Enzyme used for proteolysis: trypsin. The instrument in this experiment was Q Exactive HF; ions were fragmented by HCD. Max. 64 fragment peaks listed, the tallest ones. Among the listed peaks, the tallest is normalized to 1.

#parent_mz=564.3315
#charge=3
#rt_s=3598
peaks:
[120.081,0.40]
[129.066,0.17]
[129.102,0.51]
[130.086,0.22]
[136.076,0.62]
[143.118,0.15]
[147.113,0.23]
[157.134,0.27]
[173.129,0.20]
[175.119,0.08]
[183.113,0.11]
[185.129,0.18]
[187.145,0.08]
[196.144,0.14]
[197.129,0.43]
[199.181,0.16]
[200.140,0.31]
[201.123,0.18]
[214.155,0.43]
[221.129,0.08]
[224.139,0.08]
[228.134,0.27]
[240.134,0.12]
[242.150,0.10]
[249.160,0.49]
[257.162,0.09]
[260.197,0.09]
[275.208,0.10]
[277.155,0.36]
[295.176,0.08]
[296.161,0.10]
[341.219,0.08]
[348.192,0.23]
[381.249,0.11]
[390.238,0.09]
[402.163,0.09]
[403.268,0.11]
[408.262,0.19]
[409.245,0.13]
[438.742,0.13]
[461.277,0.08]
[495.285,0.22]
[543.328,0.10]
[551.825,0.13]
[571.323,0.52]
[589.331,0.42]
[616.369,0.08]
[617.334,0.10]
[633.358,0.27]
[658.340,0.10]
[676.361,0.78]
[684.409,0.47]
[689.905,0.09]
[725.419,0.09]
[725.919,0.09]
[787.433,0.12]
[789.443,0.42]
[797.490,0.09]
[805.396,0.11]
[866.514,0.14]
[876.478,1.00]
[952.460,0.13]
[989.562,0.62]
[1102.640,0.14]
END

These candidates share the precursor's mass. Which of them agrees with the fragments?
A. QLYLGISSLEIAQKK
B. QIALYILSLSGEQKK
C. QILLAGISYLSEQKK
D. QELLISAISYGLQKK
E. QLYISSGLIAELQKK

QIALYILSLSGEQKK (B).

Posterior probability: 0.99
Fragment ions: 129.102 (y1-H2O), 130.086 (y1-NH3), 136.076 (imm. Y), 147.113 (y1), 157.134 (int(IA-CO)), 173.129 (int(LS-CO)), 183.113 (int(LS-H2O)), 185.129 (int(IA)), 201.123 (int(LS)), 214.155 (a2), 224.139 (b2-H2O), 242.150 (b2), 249.160 (int(LY-CO)), 257.162 (int(QK)), 275.208 (y2), 277.155 (int(LY)), 295.176 (b3-H2O), 296.161 (b3-NH3), 348.192 (int(ALY)), 390.238 (int(LYI)), 402.163 (int(SGEQ)), 403.268 (y3), 408.262 (b4-H2O), 409.245 (b4-NH3), 438.742 (y8 2+), 461.277 (int(IALY)), 495.285 (y9 2+), 551.825 (y10 2+), 571.323 (b5-H2O), 589.331 (b5), 633.358 (y11 2+), 676.361 (y6), 684.409 (b6-H2O), 689.905 (y12 2+), 725.419 (y13 2+), 725.919 (y13 2+ iso1), 789.443 (y7), 797.490 (b7-H2O), 876.478 (y8), 989.562 (y9), 1102.640 (b10)